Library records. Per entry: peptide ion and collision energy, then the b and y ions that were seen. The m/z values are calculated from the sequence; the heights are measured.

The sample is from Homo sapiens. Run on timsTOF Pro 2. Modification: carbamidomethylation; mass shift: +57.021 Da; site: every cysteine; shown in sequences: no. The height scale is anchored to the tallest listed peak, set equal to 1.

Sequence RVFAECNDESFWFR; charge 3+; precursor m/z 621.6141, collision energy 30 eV
m=403.245 i=0.29 (b3)
m=439.203 i=0.56 (b7(2+))
m=474.282 i=0.51 (b4)
m=496.716 i=0.81 (b8(2+))
m=508.267 i=1.00 (y3)
m=603.325 i=0.58 (b5)
m=655.335 i=0.25 (y4)
m=695.280 i=0.67 (y10(2+))
m=742.367 i=0.52 (y5)
m=763.356 i=0.06 (b6)
m=853.867 i=0.51 (y13(2+))
m=871.410 i=0.70 (y6)
m=877.398 i=0.17 (b7)
m=986.437 i=0.30 (y7)
m=992.425 i=0.33 (b8)
m=1100.480 i=0.33 (y8)
m=1121.468 i=0.22 (b9)
m=1355.568 i=0.31 (b11)

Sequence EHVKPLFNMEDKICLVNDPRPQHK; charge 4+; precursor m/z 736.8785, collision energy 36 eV
m=267.109 i=0.41 (b2)
m=366.177 i=0.28 (b3)
m=381.722 i=1.00 (y6(2+))
m=483.264 i=0.25 (b8(2+))
m=494.272 i=0.31 (b4)
m=509.283 i=0.46 (y4)
m=602.333 i=0.30 (y10(2+))
m=670.819 i=0.29 (b11(2+))
m=682.349 i=0.57 (y11(2+))
m=738.891 i=0.55 (y12(2+))
m=762.437 i=0.30 (y6)
m=791.408 i=0.03 (b13(2+))
m=851.477 i=0.30 (b7)
m=860.452 i=0.38 (y14(2+))
m=924.973 i=0.34 (y15(2+))
m=927.966 i=0.29 (b15(2+))
m=965.520 i=0.17 (b8)
m=990.493 i=0.27 (y16(2+))
m=991.507 i=0.14 (y8)
m=1092.035 i=0.31 (b18(2+))
m=1096.561 i=0.07 (b9)
m=1203.659 i=0.08 (y10)
m=1226.117 i=0.16 (y20(2+))

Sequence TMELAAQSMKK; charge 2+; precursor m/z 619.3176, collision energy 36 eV
m=275.208 i=0.78 (y2)
m=362.138 i=0.52 (b3)
m=406.248 i=0.90 (y3)
m=475.222 i=0.57 (b4)
m=493.280 i=0.72 (y4)
m=546.259 i=0.41 (b5)
m=617.296 i=0.67 (b6)
m=621.339 i=0.70 (y5)
m=692.376 i=0.66 (y6)
m=763.413 i=0.88 (y7)
m=876.497 i=1.00 (y8)
m=963.427 i=0.62 (b9)
m=1005.540 i=0.78 (y9)
m=1136.580 i=0.28 (y10)

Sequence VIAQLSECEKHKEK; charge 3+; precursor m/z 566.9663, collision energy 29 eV
m=412.255 i=0.29 (b4)
m=541.309 i=0.23 (y4)
m=544.264 i=0.38 (y8(2+))
m=587.780 i=0.45 (y9(2+))
m=644.322 i=0.26 (y10(2+))
m=669.404 i=0.25 (y5)
m=708.351 i=0.33 (y11(2+))
m=743.870 i=1.00 (y12(2+))
m=776.893 i=0.18 (b13(2+))
m=800.412 i=0.34 (y13(2+))
m=901.445 i=0.46 (b8)
m=958.477 i=0.16 (y7)
m=1087.520 i=0.21 (y8)
m=1174.552 i=0.28 (y9)
m=1287.636 i=0.18 (y10)

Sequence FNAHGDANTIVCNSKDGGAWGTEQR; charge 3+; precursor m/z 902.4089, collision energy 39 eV
m=432.220 i=0.29 (y3)
m=464.699 i=0.78 (b9(2+))
m=470.215 i=0.22 (b4)
m=527.236 i=0.72 (b5)
m=570.775 i=0.66 (b11(2+))
m=590.289 i=0.76 (y5)
m=602.789 i=0.61 (y11(2+))
m=642.263 i=0.76 (b6)
m=646.305 i=0.57 (y12(2+))
m=703.326 i=0.69 (y13(2+))
m=713.300 i=0.46 (b7)
m=776.369 i=0.24 (y6)
m=783.342 i=0.37 (y14(2+))
m=815.376 i=0.94 (b15(2+))
m=827.343 i=0.46 (b8)
m=847.406 i=0.43 (y7)
m=872.889 i=0.56 (b16(2+))
m=889.418 i=0.51 (y16(2+))
m=901.400 i=1.00 (b17(2+))
m=904.427 i=0.77 (y8)
m=928.391 i=0.49 (b9)
m=929.910 i=0.48 (b18(2+))
m=939.942 i=0.51 (y17(2+))
m=961.449 i=0.72 (y9)
m=965.429 i=0.82 (b19(2+))
m=996.963 i=0.63 (y18(2+))
m=1032.482 i=0.43 (y19(2+))
m=1041.475 i=0.32 (b10)
m=1058.469 i=0.68 (b20(2+))
m=1076.476 i=0.46 (y10)
m=1089.995 i=0.52 (y20(2+))
m=1118.506 i=0.57 (y21(2+))
m=1137.503 i=0.53 (b22(2+))
m=1140.543 i=0.49 (b11)
m=1187.036 i=0.72 (y22(2+))
m=1202.025 i=0.47 (b23(2+))
m=1204.571 i=0.54 (y11)
m=1222.554 i=0.63 (y23(2+))
m=1266.054 i=0.39 (b24(2+))
m=1300.574 i=0.07 (b12)
m=1414.617 i=0.37 (b13)
m=1501.649 i=0.15 (b14)

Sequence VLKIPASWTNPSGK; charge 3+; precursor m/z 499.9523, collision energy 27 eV
m=291.166 i=0.66 (y3)
m=388.219 i=0.50 (y4)
m=502.262 i=0.48 (y5)
m=603.310 i=0.76 (y6)
m=604.345 i=1.00 (b11(2+))
m=622.429 i=0.66 (b6)
m=676.372 i=0.68 (b13(2+))
m=699.891 i=0.52 (y13(2+))
m=709.461 i=0.70 (b7)
m=789.389 i=0.42 (y7)
m=876.421 i=0.35 (y8)
m=895.540 i=0.52 (b8)
m=947.458 i=0.56 (y9)
m=1044.511 i=0.76 (y10)

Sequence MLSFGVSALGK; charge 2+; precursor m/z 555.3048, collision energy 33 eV
m=204.134 i=0.41 (y2)
m=245.132 i=0.63 (b2)
m=317.218 i=0.16 (y3)
m=332.164 i=0.47 (b3)
m=388.255 i=0.47 (y4)
m=475.287 i=0.42 (y5)
m=574.356 i=0.61 (y6)
m=631.377 i=1.00 (y7)
m=778.446 i=0.44 (y8)
m=865.478 i=0.87 (y9)
m=963.497 i=0.05 (b10)
m=978.562 i=0.10 (y10)

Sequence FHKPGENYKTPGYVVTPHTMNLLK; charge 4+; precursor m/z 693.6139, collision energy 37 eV
m=285.135 i=0.06 (b2)
m=413.230 i=0.44 (b3)
m=428.739 i=0.68 (y7(2+))
m=477.266 i=0.59 (y8(2+))
m=487.230 i=0.41 (b8(2+))
m=551.277 i=0.57 (b9(2+))
m=577.324 i=0.70 (y10(2+))
m=601.801 i=0.46 (b10(2+))
m=618.364 i=0.52 (y5)
m=626.858 i=0.45 (y11(2+))
m=678.838 i=0.25 (b12(2+))
m=696.346 i=0.31 (b6)
m=719.412 i=0.48 (y6)
m=760.370 i=0.55 (b13(2+))
m=785.427 i=0.68 (y14(2+))
m=809.904 i=0.38 (b14(2+))
m=810.389 i=0.07 (b7)
m=835.950 i=0.75 (y15(2+))
m=856.471 i=0.21 (y7)
m=859.438 i=0.49 (b15(2+))
m=899.998 i=0.39 (y16(2+))
m=909.962 i=0.44 (b16(2+))
m=953.524 i=1.00 (y8)
m=973.453 i=0.16 (b8)
m=1054.571 i=0.49 (y9)
m=1101.548 i=0.26 (b9)
m=1153.640 i=0.22 (y10)
m=1202.595 i=0.43 (b10)
m=1252.708 i=0.15 (y11)
m=1256.626 i=0.26 (b22(2+))

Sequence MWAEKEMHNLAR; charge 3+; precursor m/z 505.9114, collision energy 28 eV
m=473.283 i=0.40 (y4)
m=564.285 i=0.55 (y9(2+))
m=599.803 i=1.00 (y10(2+))
m=610.342 i=0.53 (y5)
m=692.843 i=0.55 (y11(2+))
m=741.382 i=0.71 (y6)
m=775.344 i=0.79 (b6)
m=870.425 i=0.64 (y7)

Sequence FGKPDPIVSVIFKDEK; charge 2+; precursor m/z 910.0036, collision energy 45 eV
m=276.155 i=0.74 (y2)
m=333.192 i=0.91 (b3)
m=430.245 i=0.48 (b4)
m=519.277 i=0.84 (y4)
m=545.272 i=0.72 (b5)
m=642.325 i=0.48 (b6)
m=666.346 i=0.80 (y5)
m=755.409 i=0.60 (b7)
m=779.430 i=0.45 (y6)
m=854.477 i=0.83 (b8)
m=878.498 i=1.00 (y7)
m=941.509 i=0.72 (b9)
m=965.530 i=0.83 (y8)
m=1040.578 i=0.67 (b10)
m=1153.662 i=0.62 (b11)
m=1177.683 i=0.42 (y10)
m=1274.735 i=0.75 (y11)
m=1300.730 i=0.55 (b12)
m=1389.762 i=0.47 (y12)
m=1486.815 i=0.97 (y13)

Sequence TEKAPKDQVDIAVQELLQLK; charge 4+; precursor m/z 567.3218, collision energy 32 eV
m=260.197 i=0.44 (y2)
m=359.193 i=0.33 (b3)
m=388.255 i=0.29 (y3)
m=430.230 i=0.47 (b4)
m=501.340 i=0.71 (y4)
m=527.282 i=0.69 (b5)
m=556.783 i=1.00 (b10(2+))
m=613.325 i=0.67 (b11(2+))
m=614.424 i=0.55 (y5)
m=648.843 i=0.54 (b12(2+))
m=655.377 i=0.18 (b6)
m=698.378 i=0.47 (b13(2+))
m=743.466 i=0.33 (y6)
m=770.404 i=0.46 (b7)
m=826.928 i=0.50 (b15(2+))
m=871.525 i=0.30 (y7)
m=883.470 i=0.44 (b16(2+))
m=898.463 i=0.37 (b8)
m=954.544 i=0.23 (y17(2+))
m=1041.630 i=0.23 (y9)
m=1112.558 i=0.29 (b10)
m=1225.642 i=0.18 (b11)